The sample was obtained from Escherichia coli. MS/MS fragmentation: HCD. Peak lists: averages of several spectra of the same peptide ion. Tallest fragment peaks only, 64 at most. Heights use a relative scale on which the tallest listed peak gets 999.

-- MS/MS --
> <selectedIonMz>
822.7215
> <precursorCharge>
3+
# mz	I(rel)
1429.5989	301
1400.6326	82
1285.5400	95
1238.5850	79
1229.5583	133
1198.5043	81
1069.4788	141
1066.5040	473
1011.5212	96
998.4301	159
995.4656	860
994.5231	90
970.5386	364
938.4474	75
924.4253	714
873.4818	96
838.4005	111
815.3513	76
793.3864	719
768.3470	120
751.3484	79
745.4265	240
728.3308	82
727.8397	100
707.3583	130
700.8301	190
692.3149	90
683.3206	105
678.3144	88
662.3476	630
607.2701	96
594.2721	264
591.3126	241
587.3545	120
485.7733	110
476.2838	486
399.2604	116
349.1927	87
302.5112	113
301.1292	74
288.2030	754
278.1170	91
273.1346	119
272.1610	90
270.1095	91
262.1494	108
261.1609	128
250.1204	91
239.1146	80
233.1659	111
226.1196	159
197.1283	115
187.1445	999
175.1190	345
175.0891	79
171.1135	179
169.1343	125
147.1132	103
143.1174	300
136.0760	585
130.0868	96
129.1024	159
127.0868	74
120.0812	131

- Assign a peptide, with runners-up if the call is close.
  GLTNTVTHNQGNYAAMMADTISR
How sure: high, 99%

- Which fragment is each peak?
  995.47 = y(9); 793.39 = y(7); 924.43 = y(8); 662.35 = y(6); 136.08 = Y immonium; 476.28 = y(4); 1066.50 = b(10); 175.12 = y(1); 143.12 = a(2); 591.31 = y(5); 700.83 = b(13)++; 171.11 = b(2); 1229.56 = y(11); 262.15 = y(2); 727.84 = b(14)-NH3++; 278.12 = int NY; 250.12 = int NY-CO; 272.16 = b(3); 692.31 = b(13)-NH3++; 728.33 = b(14)-NH3++ M+1; 1400.63 = b(13); 239.11 = int TH